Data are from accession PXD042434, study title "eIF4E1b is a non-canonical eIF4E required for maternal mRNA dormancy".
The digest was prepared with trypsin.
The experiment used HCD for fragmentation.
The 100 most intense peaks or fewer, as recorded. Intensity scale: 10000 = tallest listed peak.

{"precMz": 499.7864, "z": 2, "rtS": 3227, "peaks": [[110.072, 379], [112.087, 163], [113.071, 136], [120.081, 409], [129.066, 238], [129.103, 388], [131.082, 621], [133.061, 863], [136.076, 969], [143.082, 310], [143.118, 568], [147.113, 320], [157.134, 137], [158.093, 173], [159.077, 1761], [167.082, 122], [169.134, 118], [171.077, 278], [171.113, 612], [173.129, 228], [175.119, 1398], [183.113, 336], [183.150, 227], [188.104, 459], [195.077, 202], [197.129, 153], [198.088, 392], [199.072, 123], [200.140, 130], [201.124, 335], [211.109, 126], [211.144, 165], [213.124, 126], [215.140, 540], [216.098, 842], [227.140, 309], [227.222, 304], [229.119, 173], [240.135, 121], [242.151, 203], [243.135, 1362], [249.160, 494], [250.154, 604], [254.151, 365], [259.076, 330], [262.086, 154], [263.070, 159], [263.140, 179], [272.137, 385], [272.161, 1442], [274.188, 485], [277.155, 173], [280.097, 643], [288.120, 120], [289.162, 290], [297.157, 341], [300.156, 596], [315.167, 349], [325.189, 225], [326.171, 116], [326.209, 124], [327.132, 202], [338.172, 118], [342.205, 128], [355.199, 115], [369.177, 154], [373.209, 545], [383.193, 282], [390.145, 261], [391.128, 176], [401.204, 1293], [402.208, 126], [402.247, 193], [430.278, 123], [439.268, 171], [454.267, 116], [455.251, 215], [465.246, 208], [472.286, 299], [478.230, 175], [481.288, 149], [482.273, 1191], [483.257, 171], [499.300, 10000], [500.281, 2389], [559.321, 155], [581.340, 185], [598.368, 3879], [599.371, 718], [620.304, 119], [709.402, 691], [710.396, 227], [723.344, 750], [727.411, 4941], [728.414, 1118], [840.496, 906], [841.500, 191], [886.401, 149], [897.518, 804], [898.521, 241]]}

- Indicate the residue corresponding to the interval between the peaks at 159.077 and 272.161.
  The two peaks differ by 113.084; this matches leucine or isoleucine (L/I), residue mass 113.084.

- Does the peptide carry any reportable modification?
  Nope.

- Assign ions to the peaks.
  [(175.119, "y1"), (289.162, "y2"), (402.247, "y3"), (250.154, "y4(2+)"), (598.368, "y5"), (727.411, "y6"), (840.496, "y7"), (897.518, "y8"), (159.077, "b2"), (272.161, "b3"), (401.204, "b4"), (158.093, "y1-NH3"), (272.137, "y2-NH3"), (481.288, "y4-H2O"), (482.273, "y4-NH3"), (581.340, "y5-NH3"), (709.402, "y6-H2O"), (254.151, "b3-H2O"), (383.193, "b4-H2O"), (131.082, "a2"), (373.209, "a4"), (143.118, "int. GL-CO"), (169.134, "int. VP-CO"), (171.113, "int. GL"), (183.150, "int. PL-CO"), (197.129, "int. VP"), (201.124, "int. EV-CO"), (211.109, "int. EV-H2O"), (211.144, "int. PL"), (215.140, "int. LE-CO"), (229.119, "int. EV"), (243.135, "int. LE"), (300.156, "int. GLE"), (325.189, "int. PLN"), (326.171, "int. EVP"), (342.205, "int. LEV"), (112.087, "immonium R-NH3"), (402.208, "b4 isotope"), (599.371, "y5 isotope"), (728.414, "y6 isotope"), (841.500, "y7 isotope"), (898.521, "y8 isotope")]

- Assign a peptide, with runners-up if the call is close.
  TGLEVPLNR (near certain)

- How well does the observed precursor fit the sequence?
  The error is +2.6 ppm relative to the theoretical m/z of 499.7851.